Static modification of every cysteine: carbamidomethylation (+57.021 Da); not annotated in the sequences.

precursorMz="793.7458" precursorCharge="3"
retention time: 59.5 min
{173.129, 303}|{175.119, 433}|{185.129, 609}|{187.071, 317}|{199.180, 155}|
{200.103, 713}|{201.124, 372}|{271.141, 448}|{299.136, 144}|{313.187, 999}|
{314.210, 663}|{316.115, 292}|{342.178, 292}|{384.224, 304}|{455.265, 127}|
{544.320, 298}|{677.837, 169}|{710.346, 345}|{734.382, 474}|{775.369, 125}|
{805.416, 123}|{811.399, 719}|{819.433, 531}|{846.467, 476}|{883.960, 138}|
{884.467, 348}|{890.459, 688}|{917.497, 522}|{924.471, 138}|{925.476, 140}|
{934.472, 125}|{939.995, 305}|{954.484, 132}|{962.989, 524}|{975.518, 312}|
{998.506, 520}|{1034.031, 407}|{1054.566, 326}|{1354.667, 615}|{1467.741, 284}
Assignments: 175.119 -> y1, 185.129 -> b2, 187.071 -> EG internal, 200.103 -> AQ internal, 271.141 -> AQA internal, 313.187 -> b3, 342.178 -> AQAA internal, 384.224 -> b4, 455.265 -> b5, 677.837 -> y13 2+, 734.382 -> y14 2+, 819.433 -> y16 2+, 846.467 -> y8, 883.960 -> y17 2+, 917.497 -> y9, 925.476 -> y18-H2O 2+, 934.472 -> y18 2+, 954.484 -> y19-NH3 2+, 962.989 -> y19 2+, 998.506 -> y20 2+, 1034.031 -> y21 2+, 1054.566 -> y10, 1354.667 -> y13, 1467.741 -> y14
Candidates, best first:
#1 IAQAAGTEGILGNEHASGTEIIAR [99%]
PTMs: none | Chemical formula: C100H167N31O36 | Monoisotopic mass: 2378.2190 Da | Error: -1.4 ppm | Share of listed intensity explained: 64% | Backbone bonds with an ion: 13 of 23 | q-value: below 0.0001 | Taxon: Paracoccus denitrificans

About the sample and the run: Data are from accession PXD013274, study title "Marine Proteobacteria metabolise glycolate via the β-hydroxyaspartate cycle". The biological source of the sample is Paracoccus denitrificans PD1222. Digestion of the proteins employed trypsin. The measurements were made on Q Exactive.